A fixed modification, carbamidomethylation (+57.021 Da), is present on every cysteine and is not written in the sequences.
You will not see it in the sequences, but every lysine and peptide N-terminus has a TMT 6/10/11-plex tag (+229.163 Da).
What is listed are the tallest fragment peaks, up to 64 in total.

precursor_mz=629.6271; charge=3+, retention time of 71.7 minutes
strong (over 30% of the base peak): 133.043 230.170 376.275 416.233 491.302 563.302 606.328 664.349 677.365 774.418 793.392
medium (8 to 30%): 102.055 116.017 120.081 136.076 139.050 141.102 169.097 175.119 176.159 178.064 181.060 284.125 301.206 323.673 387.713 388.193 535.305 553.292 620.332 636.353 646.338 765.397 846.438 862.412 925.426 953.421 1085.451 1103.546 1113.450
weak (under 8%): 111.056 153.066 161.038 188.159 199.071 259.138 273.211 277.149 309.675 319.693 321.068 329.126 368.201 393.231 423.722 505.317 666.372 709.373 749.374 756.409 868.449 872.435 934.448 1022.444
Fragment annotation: y1 (376.275); y2 (491.302); y3 (606.328); y4 (677.365); y5 (774.418); y5(2+) (387.713); y6 (934.448); b1 (301.206); b2 (416.233); b3 (563.302); b4 (664.349); b5 (793.392); b6 (953.421); b7 (1113.450); y5-H2O (756.409); b4-H2O (646.338); a1 (273.211); a3 (535.305); a4 (636.353); a5 (765.397); a6 (925.426); a7 (1085.451); int(PA-CO) (141.102); int(PA) (169.097); int(PAD) (284.125); int(CC) (321.068); int(CPA) (329.126); Imm-E (102.055); Imm-F (120.081); Imm-C(cam) (133.043); cleaved tag (230.170)
Proposed peptide: ADFTECCPADDK
Match probability: 99%
Calculated mass: 1885.8592 Da | Mass error: +0.1 ppm | Intensity explained: 73% | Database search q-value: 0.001 | Organism: Equus caballus | Order taken from the database: none

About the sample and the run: The specimen is from Equus caballus. Conditions of this sample: material: saliva; mixed conditions: acute abdominal disease and healthy horses with pooled internal standard. The proteins were cleaved with trypsin. Source instrument: Q Exactive Plus.